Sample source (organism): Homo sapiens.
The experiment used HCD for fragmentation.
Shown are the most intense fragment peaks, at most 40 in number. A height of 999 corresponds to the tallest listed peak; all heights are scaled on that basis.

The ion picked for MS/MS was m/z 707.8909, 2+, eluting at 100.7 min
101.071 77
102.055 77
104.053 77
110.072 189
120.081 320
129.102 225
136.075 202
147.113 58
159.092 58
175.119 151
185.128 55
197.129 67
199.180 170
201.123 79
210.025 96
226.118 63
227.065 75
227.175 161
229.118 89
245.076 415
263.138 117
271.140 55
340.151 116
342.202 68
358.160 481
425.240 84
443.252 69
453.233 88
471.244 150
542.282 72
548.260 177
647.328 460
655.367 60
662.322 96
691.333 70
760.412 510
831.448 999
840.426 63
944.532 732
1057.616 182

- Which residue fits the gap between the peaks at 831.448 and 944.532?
  Gap of 113.084 observed, consistent with residue mass 113.084 for leucine or isoleucine (L/I).

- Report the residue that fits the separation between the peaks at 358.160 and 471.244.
  That is a gap of 113.084, so it matches leucine or isoleucine (L/I) (residue mass 113.084).

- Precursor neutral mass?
  Computed: 1413.767 Da. Method: (m/z − 1.00728) × 2.

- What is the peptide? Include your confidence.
  EDLLLAIVNC[+57.0215]VR, very high, 99%

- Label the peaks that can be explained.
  {"175.119": "y(1)+ +R", "548.260": "y(4)+ +NC[+57.0215]V", "647.328": "y(5)+ +V", "760.412": "y(6)+ +I", "831.448": "y(7)+ +A", "944.532": "y(8)+ +L", "1057.616": "y(9)+ +L", "245.076": "b(2)+ +ED", "358.160": "b(3)+ +L", "471.244": "b(4)+ +L", "655.367": "b(6)+ +LA", "227.065": "b(2)-H2O+", "340.151": "b(3)-H2O+", "453.233": "b(4)-H2O+", "102.055": "a(1)+", "443.252": "a(4)+", "185.128": "internal-LA", "199.180": "internal-LL-CO", "201.123": "internal-DL-CO", "227.175": "internal-LL", "229.118": "internal-DL", "342.202": "internal-DLL"}

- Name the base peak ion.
  m/z 831.448 corresponds to y(7)+, i.e. the last 7 residues (AIVNCVR), charge 1+.

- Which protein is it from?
  Annexin A3 (ANXA3, P12429), residues 237 to 248.

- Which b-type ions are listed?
  b2, b3, b4 and b6.

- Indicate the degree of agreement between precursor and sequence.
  +1.6 ppm, based on a calculated m/z of 707.8898.